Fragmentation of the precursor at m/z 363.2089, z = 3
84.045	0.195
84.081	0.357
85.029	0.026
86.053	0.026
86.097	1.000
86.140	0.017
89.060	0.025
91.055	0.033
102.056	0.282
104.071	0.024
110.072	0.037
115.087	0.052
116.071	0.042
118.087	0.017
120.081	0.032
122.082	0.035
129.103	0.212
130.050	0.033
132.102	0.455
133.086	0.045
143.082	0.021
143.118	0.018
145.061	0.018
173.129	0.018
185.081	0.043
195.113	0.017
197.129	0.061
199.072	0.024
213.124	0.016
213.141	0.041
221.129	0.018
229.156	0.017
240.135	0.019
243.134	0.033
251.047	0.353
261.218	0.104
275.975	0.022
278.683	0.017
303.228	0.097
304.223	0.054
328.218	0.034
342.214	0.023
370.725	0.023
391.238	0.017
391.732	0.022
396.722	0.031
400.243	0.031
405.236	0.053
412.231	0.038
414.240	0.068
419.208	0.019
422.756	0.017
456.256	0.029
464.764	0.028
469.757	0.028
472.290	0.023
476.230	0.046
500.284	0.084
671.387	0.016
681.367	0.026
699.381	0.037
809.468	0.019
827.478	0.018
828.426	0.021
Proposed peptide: KEARVVGSEL [probable]
Calculated monoisotopic mass: 1086.6033 Da
Precursor error: +1.4 ppm
Intensity explained: 55%
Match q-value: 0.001
Protein match: Nischarin (NISCH, Q9Y2I1)
Location: 17-26
Neutral mass: 1086.605 Da
Residues the ladder does not order: K1-V6
Peak identities: 132.102 y1 +L, 342.214 b6^2, 370.725 b7^2 +G, 827.478 b8 +S, 414.240 b8^2, 243.134 y2-H2O, 240.135 b2-H2O, 809.468 b8-H2O, 405.236 b8-H2O^2, 469.757 b9-H2O^2, 456.256 EARV internal, 84.045 E-H2O immonium, 84.081 K-NH3 immonium, 86.097 L/I immonium, 102.056 E immonium

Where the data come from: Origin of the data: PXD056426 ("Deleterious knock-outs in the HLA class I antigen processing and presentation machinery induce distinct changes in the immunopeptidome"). Biological source: Homo sapiens. No protease digestion was performed before the peptides were measured. Peptides were fragmented with HCD and the spectra were recorded on Q Exactive HF.